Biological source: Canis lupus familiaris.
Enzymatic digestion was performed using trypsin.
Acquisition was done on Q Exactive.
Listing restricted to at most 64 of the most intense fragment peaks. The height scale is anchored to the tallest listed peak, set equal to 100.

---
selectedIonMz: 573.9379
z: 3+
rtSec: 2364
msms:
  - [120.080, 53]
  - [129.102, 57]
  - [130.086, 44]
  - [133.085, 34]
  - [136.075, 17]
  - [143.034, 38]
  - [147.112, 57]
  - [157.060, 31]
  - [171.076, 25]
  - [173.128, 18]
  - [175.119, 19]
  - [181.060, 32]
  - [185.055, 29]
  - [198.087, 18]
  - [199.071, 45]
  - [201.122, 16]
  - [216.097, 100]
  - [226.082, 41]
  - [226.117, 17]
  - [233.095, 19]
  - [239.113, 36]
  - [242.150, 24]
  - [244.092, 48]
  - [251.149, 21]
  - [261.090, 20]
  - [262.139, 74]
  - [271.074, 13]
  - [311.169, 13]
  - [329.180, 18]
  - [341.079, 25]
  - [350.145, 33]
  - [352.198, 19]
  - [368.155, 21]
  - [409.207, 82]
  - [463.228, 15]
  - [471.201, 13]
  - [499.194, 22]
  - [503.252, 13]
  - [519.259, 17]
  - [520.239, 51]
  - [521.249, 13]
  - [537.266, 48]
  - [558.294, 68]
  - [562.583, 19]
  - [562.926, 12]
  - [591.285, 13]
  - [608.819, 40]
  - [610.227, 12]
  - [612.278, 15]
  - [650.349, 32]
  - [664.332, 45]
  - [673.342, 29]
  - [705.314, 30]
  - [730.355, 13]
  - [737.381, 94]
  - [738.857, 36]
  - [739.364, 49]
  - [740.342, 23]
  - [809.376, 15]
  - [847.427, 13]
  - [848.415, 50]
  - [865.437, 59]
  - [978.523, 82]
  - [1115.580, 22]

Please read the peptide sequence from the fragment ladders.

For precursor m/z 573.9379 and charge 3+: neutral mass 1718.792 Da.

y ladder (C-terminus first), start = water + proton (19.018):
y1 147.112: +128.094 = K
y2 262.139: +115.027 = D
y3 409.207: +147.068 = F
y4 537.266: +128.059 = Q
y5 650.349: +113.083 = L/I
y6 737.381: +87.032 = S
y7 865.437: +128.056 = Q
y8 978.523: +113.086 = L/I
y9 1115.580: +137.057 = H
MH+ minus the last y ion: 604.22 = unidentified residues

These singly charged ions give only part of the sequence: <gap 604.22>HLQSLQFDK. Any L could be I.

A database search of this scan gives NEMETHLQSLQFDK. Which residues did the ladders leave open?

604.22 = NEMET (calculated 604.216)
The whole peptide comes to 1718.793 Da, against 1718.792 measured.

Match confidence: 99%
Fragment assignments: [(120.080, "Imm-F"), (129.102, "y1-H2O+"), (130.086, "y1-NH3+"), (147.112, "y1+"), (173.128, "internal SL-CO"), (201.122, "internal SL"), (216.097, "a2+"), (226.082, "b2-H2O+"), (233.095, "internal EM-CO"), (239.113, "internal TH"), (242.150, "internal LQ"), (244.092, "b2+"), (251.149, "internal HL"), (261.090, "internal EM"), (262.139, "y2+"), (311.169, "internal LQS-H2O"), (329.180, "internal LQS"), (350.145, "internal ETH-H2O"), (352.198, "internal THL"), (368.155, "internal ETH"), (409.207, "y3+"), (499.194, "internal METH"), (519.259, "y4-H2O+"), (520.239, "y4-NH3+"), (537.266, "y4+"), (558.294, "y9++"), (608.819, "y10++"), (650.349, "y5+"), (664.332, "y11-H2O++"), (673.342, "y11++"), (737.381, "y6+"), (738.857, "y12++"), (739.364, "y12++ M+1"), (847.427, "y7-H2O+"), (848.415, "y7-NH3+"), (865.437, "y7+"), (978.523, "y8+"), (1115.580, "y9+")]